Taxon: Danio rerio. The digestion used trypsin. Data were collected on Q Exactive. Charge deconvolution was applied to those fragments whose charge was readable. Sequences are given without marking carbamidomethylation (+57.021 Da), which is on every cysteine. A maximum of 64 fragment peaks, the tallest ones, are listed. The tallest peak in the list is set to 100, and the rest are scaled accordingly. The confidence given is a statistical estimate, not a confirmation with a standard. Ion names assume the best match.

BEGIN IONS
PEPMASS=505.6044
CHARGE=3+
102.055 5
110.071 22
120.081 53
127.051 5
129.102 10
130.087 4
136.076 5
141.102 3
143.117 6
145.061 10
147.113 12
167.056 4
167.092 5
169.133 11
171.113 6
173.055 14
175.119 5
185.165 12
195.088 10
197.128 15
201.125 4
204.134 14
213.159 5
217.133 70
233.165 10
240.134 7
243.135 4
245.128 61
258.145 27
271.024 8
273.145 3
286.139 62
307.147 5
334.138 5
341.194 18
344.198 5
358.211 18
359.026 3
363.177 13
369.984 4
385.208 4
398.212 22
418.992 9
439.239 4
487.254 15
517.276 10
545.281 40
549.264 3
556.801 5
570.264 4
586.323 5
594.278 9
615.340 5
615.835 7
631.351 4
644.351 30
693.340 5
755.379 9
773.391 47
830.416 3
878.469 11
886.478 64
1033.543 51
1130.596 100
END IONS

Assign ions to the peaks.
[(147.113, "y1 +K"), (204.134, "y2 +G"), (341.194, "y3 +H"), (398.212, "y4 +G"), (545.281, "y5 +F"), (273.145, "y5(2+)"), (644.351, "y6 +V"), (773.391, "y7 +E"), (886.478, "y8 +L"), (1033.543, "y9 +F"), (517.276, "y9(2+)"), (1130.596, "y10 +P"), (615.340, "y11(2+) +V"), (173.055, "b2 +DG"), (286.139, "b3 +I"), (385.208, "b4 +V"), (129.102, "y1-H2O"), (130.087, "y1-NH3"), (755.379, "y7-H2O"), (556.801, "y10-H2O(2+)"), (145.061, "a2"), (258.145, "a3"), (143.117, "internal GI-CO"), (167.092, "internal GH-CO"), (169.133, "internal VP-CO"), (171.113, "internal GI"), (185.165, "internal IV-CO"), (195.088, "internal GH"), (197.128, "internal VP"), (213.159, "internal IV"), (217.133, "internal PF-CO"), (243.135, "internal LE"), (245.128, "internal PF"), (344.198, "internal VPF"), (358.211, "internal PFL"), (487.254, "internal PFLE"), (586.323, "internal PFLEV"), (102.055, "Imm-E"), (110.071, "Imm-H"), (120.081, "Imm-F")]

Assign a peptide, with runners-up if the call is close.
{"DGIVPFLEVFGHGK": "99%"}

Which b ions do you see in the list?
b2, b3 and b4.

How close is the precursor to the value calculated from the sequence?
Using the theoretical m/z of 505.6049, one obtains an error of -1.0 ppm.

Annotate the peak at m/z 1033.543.
The peak at m/z 1033.543 is assigned to y9, which represents the last 9 residues (FLEVFGHGK), charge 1+.